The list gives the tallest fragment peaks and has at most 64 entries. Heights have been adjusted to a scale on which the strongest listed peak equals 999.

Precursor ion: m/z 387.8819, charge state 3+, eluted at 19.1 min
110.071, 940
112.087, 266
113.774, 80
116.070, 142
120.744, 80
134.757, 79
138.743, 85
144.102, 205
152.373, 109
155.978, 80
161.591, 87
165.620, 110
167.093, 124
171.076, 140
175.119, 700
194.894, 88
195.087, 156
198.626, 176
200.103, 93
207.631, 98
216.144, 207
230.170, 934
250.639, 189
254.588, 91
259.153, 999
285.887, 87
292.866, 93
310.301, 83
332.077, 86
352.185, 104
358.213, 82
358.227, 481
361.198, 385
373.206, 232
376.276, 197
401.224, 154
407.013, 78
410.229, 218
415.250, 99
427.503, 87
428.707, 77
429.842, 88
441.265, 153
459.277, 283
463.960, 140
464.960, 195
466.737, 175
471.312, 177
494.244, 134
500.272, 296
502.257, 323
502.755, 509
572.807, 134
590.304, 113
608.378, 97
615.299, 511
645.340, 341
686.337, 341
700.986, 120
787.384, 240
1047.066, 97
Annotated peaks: 175.119 y1 +R; 361.198 y2 +W; 259.153 y3++ +R; 352.185 y5++ +AD; 358.227 b1 +(+229.16)-Q; 459.277 b2 +T; 645.340 b4 +AD; 401.224 b5++ +R; 500.272 y3-NH3; 250.639 y3-NH3++; 615.299 y4-NH3; 686.337 y5-NH3; 787.384 y6-NH3; 441.265 b2-H2O; 112.087 immonium R-NH3; 230.170 tag ion
Best candidate: (+229.16)-QTADRWR
How sure: secure, 98%
PTMs: a TMT 6/10/11-plex tag on the N-terminus
Formula: C47[13C]4H81N16[15N]O14
Calculated mass: 1160.6253 Da
Matched intensity: 48%
Backbone bonds with an ion: 5 of 6
From protein: Heat shock protein beta-1 (Hspb1, P14602)
Observed mass: 1160.624 Da

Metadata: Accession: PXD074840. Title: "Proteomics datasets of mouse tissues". Sample origin: Mus musculus. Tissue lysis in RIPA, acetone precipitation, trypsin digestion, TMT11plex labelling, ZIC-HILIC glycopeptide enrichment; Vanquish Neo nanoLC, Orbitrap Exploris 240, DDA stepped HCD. Conditions of this sample: strain: C57BL/6N; sex: male and female mixed in TMT set. Digestion of the proteins employed trypsin. These are HCD spectra acquired on Orbitrap Exploris 240.